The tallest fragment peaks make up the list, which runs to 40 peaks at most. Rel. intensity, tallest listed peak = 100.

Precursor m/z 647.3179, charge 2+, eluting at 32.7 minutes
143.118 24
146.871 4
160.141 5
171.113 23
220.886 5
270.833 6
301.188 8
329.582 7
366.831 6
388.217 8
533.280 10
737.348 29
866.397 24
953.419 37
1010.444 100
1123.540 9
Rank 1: GLLGSESDFSGPK, 99%
Intensity explained: 86%
Backbone bonds with an ion: 7 of 12
Protein match: Probable alpha,alpha-trehalose-phosphate synthase [UDP-forming] 7 (TPS7, Q9LMI0)
Position in protein: 454-466
Taxon: Arabidopsis thaliana
Neutral mass: 1292.621 Da
Residues the ladder does not order: G1-L2, S7-F9, G11-K13
Fragment assignments:
a2 143.118
b2 171.113
y3 301.188
y4 388.217
y7 737.348
y8 866.397
y9 953.419
y10 1010.444
y11 1123.540

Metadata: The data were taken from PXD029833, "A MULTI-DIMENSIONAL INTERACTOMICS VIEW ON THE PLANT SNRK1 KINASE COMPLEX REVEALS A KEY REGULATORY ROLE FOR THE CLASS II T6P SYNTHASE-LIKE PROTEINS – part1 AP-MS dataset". The sample analysed here came from Arabidopsis thaliana. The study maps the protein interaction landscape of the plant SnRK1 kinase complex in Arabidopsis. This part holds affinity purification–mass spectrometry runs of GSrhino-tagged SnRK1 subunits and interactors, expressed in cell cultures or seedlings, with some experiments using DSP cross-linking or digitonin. Digestion of the proteins employed trypsin.